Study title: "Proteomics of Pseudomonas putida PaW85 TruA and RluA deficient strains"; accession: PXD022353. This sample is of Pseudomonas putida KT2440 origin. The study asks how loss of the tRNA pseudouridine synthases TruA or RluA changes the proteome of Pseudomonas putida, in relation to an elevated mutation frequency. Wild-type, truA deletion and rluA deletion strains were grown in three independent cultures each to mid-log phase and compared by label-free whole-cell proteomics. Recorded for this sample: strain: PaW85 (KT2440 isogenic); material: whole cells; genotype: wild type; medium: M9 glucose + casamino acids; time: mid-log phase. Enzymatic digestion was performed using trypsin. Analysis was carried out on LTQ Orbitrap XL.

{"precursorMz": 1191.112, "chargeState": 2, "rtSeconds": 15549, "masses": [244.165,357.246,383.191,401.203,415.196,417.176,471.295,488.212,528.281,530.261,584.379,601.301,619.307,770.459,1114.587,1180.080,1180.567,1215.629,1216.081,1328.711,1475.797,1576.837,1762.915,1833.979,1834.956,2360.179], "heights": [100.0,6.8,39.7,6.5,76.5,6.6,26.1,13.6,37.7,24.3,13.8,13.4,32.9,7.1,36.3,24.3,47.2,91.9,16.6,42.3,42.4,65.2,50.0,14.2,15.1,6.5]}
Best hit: DAITFAWTFLTSEQWLNLPK 99%
Elemental formula: C114H165N25O31; Intensity explained: 72%; Bonds covered: 13 of 19; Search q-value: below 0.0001; Measured neutral mass: 2380.209 Da; Order not fixed by the main ion series: D1-T4, S12-Q14, P19-K20
Fragment assignments:
244.165  y2
357.246  y3
383.191  b4-H2O
401.203  b4
471.295  y4
530.261  b5-H2O
584.379  y5
601.301  b6-H2O
619.307  b6
770.459  y6
1114.587  y9
1215.629  y10
1328.711  y11
1475.797  y12
1576.837  y13
1762.915  y14
1833.979  y15